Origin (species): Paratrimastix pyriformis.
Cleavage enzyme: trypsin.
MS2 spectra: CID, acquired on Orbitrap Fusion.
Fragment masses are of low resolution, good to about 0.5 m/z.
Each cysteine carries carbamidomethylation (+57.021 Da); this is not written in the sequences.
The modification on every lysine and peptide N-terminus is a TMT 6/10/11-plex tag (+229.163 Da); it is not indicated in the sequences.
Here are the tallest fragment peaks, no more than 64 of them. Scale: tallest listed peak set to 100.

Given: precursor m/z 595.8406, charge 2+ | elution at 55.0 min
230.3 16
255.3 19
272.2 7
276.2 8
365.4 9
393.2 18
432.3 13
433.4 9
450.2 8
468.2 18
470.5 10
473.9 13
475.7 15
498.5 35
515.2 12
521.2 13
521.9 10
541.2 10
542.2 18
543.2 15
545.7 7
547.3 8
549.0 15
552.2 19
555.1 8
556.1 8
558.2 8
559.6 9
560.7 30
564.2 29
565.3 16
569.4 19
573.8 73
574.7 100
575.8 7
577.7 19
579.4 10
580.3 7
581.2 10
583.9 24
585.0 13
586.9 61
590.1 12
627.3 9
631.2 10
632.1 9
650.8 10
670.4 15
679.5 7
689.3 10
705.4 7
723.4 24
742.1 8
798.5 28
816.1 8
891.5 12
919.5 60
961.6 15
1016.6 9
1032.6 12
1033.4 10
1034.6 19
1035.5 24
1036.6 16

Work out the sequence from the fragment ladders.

Precursor m/z = 595.8406, charge = 2+, neutral mass = 1189.667 Da.

The y ions, taken from the C-terminus, build up from water plus a proton (19.018):
y2 272.2: +253.2 = possibly P + R
y4 468.2: +196.0 = possibly P + V
y5 569.4: +101.2 = T
y6 670.4: +101.0 = T
y7 798.5: +128.1 = Q
From the last y ion to the intact peptide (MH+): 392.2 = Y with the terminal +229.16

Beginning at a proton (1.007), read the b ions from the N-terminus:
b1 393.2: +392.2 = Y with the terminal +229.16
b2 521.2: +128.0 = Q
b4 723.4: +202.2 = possibly A + M, or D + S, or T + T
b6 919.5: +196.1 = possibly P + V
b7 1016.6: +97.1 = P
Delta (MH+ - H2O - last b): 156.1 = R

Result: YQTT<196.1>PR, incomplete where a mass is shown.

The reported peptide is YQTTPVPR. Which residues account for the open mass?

PV accounts for the 196.1 gap (calc. 196.121).
Peptide mass: 1189.666 Da (calculated).

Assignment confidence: secure
Ion assignments: 272.2 y2; 468.2 y4; 569.4 y5; 670.4 y6; 798.5 y7; 393.2 b1; 521.2 b2; 723.4 b4; 919.5 b6; 1016.6 b7; 276.2 y5-H2O++; 705.4 b4-H2O; 891.5 a6; 586.9 parent-H2O++